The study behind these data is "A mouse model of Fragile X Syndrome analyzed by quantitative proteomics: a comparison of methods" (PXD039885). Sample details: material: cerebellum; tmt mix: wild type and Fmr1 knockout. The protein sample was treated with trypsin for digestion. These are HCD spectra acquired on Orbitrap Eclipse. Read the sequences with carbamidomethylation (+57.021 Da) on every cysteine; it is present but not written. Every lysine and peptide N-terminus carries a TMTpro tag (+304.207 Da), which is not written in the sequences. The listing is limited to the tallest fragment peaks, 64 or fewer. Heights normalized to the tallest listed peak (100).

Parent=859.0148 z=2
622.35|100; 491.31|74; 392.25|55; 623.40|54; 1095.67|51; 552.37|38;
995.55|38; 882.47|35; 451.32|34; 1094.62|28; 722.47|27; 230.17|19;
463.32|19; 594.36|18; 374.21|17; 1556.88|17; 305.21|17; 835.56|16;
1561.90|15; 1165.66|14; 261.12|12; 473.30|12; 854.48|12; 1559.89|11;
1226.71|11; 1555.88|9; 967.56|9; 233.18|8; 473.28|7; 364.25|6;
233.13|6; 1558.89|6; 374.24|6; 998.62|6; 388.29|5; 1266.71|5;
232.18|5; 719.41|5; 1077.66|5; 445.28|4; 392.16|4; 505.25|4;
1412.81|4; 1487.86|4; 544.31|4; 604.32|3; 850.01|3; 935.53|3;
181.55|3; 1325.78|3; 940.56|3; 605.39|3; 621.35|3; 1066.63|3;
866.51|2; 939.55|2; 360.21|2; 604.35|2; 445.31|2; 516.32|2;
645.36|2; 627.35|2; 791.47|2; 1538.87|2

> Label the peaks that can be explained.
451.32	y1 +K
552.37	y2 +T
623.40	y3 +A
722.47	y4 +V
835.56	y5 +L
998.62	y6 +Y
1095.67	y7 +P
1226.71	y8 +M
1325.78	y9 +V
392.25	b1 +S
491.31	b2 +V
622.35	b3 +M
719.41	b4 +P
882.47	b5 +Y
995.55	b6 +L
1094.62	b7 +V
1165.66	b8 +A
1266.71	b9 +T
605.39	y3-H2O
1077.66	y7-H2O
473.30	b2-H2O
604.35	b3-H2O
364.25	a1
463.32	a2
594.36	a3
854.48	a5
967.56	a6
1066.63	a7
850.01	parent-H2O 2+
233.13	int PY-CO
261.12	int PY
374.21	int PYL
392.16	int MPY
473.28	int PYLV
505.25	int MPYL
544.31	int PYLVA
645.36	int PYLVAT
305.21	whole tag

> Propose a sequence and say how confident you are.
#1 SVMPYLVATK 0.99

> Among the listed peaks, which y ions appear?
y1, y2, y3, y4, y5, y6, y7, y8 and y9.

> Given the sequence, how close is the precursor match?
The m/z calculates to 859.0143, so the error is +0.5 ppm.

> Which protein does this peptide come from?
Very-long-chain 3-oxoacyl-CoA reductase (Hsd17b12, O70503), residues 229 to 238.

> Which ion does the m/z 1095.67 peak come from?
The ion at m/z 1095.67 is y7, corresponding to the last 7 residues (PYLVATK), charge 1+.